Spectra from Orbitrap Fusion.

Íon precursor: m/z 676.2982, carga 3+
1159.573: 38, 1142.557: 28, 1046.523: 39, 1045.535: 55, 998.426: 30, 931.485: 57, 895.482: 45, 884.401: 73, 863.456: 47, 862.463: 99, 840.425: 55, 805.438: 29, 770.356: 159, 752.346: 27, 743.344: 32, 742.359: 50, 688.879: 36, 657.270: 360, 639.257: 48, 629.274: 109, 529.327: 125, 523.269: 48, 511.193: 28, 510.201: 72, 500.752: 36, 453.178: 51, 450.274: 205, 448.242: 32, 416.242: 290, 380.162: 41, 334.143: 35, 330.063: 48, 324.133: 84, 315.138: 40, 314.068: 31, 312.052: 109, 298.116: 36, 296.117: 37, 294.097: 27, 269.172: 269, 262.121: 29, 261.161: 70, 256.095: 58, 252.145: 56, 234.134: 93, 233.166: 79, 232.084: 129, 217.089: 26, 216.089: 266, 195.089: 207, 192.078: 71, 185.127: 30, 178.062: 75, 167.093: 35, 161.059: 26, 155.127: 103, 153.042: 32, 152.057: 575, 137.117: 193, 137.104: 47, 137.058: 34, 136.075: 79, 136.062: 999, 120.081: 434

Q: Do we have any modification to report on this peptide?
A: Yes, record phosphorylation on S10 and a heavy SILAC label on K17.

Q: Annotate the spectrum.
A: 155.127 -> y1 +K(+8.01) | 269.172 -> y2 +N | 416.242 -> y3 +F | 529.327 -> y4 +L | 805.438 -> y6 +EF | 862.463 -> y7 +G | 629.274 -> y10++ +NNS(+79.97) | 195.089 -> b2 +GH | 324.133 -> b3 +E | 453.178 -> b4 +E | 510.201 -> b5 +G | 657.270 -> b6 +F | 770.356 -> b7 +L | 884.401 -> b8 +N | 998.426 -> b9 +N | 137.117 -> y1-H2O | 252.145 -> y2-NH3 | 931.485 -> y8-H3PO4 | 1045.535 -> y9-H3PO4 | 523.269 -> y9-H3PO4++ | 1159.573 -> y10-H3PO4 | 639.257 -> b6-H2O | 752.346 -> b7-H2O | 167.093 -> a2 | 742.359 -> a7 | 233.166 -> int. FL-CO | 261.161 -> int. FL | 262.121 -> int. FN | 334.143 -> int. EGF | 120.081 -> immonium F | 863.456 -> y7 iso1 | 1046.523 -> y9-H3PO4 iso1

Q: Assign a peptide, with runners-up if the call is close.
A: GHEEGFLNNS(+79.97)GEFLFNK(+8.01), 0.99

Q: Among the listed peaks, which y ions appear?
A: y1, y2, y3, y4, y6, y7 and y10.

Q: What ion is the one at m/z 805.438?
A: The peak at m/z 805.438 is the ion y6, which here means the last 6 residues (EFLFNK), charge 1+.